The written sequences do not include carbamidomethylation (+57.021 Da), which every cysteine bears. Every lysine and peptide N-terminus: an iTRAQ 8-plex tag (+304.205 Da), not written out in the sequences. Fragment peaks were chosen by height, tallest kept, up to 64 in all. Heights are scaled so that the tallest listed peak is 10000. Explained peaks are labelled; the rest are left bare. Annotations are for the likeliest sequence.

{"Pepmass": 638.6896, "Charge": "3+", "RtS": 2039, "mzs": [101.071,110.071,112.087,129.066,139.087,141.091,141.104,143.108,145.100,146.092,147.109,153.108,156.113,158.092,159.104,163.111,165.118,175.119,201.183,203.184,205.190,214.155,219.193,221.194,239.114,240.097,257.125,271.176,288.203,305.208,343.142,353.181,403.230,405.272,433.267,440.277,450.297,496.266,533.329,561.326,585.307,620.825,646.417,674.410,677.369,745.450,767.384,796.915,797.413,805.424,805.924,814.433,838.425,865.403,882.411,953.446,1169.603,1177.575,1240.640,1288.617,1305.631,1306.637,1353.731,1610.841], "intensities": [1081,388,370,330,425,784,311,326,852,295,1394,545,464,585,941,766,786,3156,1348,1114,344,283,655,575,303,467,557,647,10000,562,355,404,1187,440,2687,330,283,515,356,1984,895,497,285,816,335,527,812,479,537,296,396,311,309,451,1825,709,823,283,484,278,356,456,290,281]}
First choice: no confident match

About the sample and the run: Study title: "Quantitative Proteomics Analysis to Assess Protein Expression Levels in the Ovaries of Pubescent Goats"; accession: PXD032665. The sample under study is from Capra hircus. Sample details: strain: Anhui white goat; material: ovary; itraq mix: prepubertal and pubertal ovaries. Digestion protease: trypsin. Acquired on Q Exactive HF.